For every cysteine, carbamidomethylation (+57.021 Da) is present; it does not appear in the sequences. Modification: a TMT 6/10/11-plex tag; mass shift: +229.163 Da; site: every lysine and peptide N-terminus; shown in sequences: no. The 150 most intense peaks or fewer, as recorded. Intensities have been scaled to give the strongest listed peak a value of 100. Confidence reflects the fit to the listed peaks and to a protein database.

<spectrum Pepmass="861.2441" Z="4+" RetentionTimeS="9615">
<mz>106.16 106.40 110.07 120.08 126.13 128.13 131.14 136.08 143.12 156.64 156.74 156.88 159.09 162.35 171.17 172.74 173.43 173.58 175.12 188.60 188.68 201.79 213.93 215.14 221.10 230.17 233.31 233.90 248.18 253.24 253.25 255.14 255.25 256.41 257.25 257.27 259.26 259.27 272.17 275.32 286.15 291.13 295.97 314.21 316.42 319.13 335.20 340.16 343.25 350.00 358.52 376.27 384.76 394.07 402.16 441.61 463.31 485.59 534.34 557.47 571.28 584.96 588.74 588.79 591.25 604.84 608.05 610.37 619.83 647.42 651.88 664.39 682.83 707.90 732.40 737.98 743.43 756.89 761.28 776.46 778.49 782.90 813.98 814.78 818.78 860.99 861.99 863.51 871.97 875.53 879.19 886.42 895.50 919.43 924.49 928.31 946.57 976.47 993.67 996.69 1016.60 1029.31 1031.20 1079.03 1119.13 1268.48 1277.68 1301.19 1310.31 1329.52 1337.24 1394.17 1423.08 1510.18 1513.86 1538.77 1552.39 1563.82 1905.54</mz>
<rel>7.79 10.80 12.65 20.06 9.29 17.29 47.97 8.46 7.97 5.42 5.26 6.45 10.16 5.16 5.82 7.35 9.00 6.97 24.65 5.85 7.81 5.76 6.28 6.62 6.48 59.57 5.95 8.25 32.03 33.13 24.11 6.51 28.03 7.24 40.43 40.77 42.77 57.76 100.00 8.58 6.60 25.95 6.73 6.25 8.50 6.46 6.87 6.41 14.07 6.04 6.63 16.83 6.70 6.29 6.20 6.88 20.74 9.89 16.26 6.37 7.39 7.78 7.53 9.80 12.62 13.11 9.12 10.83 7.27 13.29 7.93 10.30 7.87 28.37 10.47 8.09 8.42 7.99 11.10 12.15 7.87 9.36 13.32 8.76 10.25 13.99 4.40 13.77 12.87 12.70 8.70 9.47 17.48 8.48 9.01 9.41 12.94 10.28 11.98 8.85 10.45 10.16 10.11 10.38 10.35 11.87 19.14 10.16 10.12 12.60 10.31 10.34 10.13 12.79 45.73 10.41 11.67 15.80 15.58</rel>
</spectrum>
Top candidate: KANLQQGESVLVTAAAGGTGLAAVEIASK, probability 90%
Calculated mass: 3440.9811 Da
Intensity explained: 22%
Protein: NADPH2:quinone reductase (MGAL_10B038593, A0A8B6F1K9)
Position in protein: 153-181
Ion assignments:
- whole tag, 230.17
- reporter ion, 131.14
- b10, 1513.86
- b9^2, 707.90
- y2, 463.31
- reporter ion, 128.13
- y1, 376.27
- y3, 534.34
- b12^2, 863.51
- b11^2, 813.98
- y4, 647.42
- y7, 946.57
- y6, 875.53
- y5, 776.46
- b19-H2O^2, 1119.13
- b8^2, 664.39
- reporter ion, 126.13

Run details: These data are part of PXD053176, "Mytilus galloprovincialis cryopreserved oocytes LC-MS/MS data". Derived from Mytilus galloprovincialis. Conditions of this sample: material: oocytes; multiplexed conditions: seawater control, DMSO 1.5 M, ethylene glycol 1.5 M, each cryoprotectant with flash freezing or monitored slow freezing; fraction: 7. Peptides were produced with trypsin as the protease. The instrument in this experiment was LTQ Orbitrap Elite.